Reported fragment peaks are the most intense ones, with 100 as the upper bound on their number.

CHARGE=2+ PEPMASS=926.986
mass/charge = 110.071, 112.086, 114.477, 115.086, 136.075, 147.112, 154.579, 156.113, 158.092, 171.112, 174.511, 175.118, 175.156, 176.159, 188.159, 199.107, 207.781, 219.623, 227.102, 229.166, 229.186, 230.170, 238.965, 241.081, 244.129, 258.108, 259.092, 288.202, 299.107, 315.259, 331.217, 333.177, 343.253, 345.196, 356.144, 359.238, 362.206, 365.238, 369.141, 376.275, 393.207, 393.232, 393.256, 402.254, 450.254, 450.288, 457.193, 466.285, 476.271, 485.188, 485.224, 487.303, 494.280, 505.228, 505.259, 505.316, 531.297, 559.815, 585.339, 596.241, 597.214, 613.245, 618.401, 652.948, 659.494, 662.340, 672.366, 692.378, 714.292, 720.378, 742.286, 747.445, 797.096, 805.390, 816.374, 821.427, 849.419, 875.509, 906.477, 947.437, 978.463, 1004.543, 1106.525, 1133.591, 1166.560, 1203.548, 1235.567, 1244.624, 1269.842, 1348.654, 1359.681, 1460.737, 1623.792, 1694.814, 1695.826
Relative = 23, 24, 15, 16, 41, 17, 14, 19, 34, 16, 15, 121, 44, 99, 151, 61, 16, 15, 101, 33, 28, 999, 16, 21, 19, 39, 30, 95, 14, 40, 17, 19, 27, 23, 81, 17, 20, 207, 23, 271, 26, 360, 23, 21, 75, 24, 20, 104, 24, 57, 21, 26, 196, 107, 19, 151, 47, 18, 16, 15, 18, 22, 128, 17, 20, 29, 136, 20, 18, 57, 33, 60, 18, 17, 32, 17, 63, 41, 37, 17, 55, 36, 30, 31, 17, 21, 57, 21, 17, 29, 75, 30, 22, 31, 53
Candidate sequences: {"(+229.16)-YTPEEEQELEK(+229.16)": "99%"}
Formula: C76[13C]8H131N15[15N]2O29
Explained intensity: 60%
Backbone bonds with an ion: 9 of 10
Protein match: Protein ITPRID2 (ITPRID2, P28290)
Position in protein: 775-785
Taxon: Homo sapiens
Residues whose order the peaks leave open: P3-E4
Fragment matches: 230.170 [cleaved tag], 393.232 [b1], 376.275 [y1], 365.238 [a1], 494.280 [b2], 505.316 [y2], 618.401 [y3], 466.285 [a2], 356.144 [int. PEE], 1359.681 [y9], 849.419 [b5], 747.445 [y4], 1235.567 [b8], 720.378 [b4], 485.188 [int. PEEE], 978.463 [b6], 136.075 [immonium Y], 875.509 [y5], 1004.543 [y6], 742.286 [int. PEEEQE], 1133.591 [y7], 1460.737 [y10], 1106.525 [b7], 1348.654 [b9], 487.303 [y2-H2O], 476.271 [b2-H2O], 613.245 [int. PEEEQ], 1244.624 [y8-H2O], 457.193 [int. TPEE], 692.378 [a4], 821.427 [a5]

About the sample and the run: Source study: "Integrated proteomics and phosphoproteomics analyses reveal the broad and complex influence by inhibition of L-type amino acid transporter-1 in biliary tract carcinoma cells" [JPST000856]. Sampled organism(s): Homo sapiens. Sample conditions: strain: KKU-100; material: biliary tract cancer cells; extract: whole proteome. Digestion enzyme: trypsin. Instrument for these spectra: Q Exactive.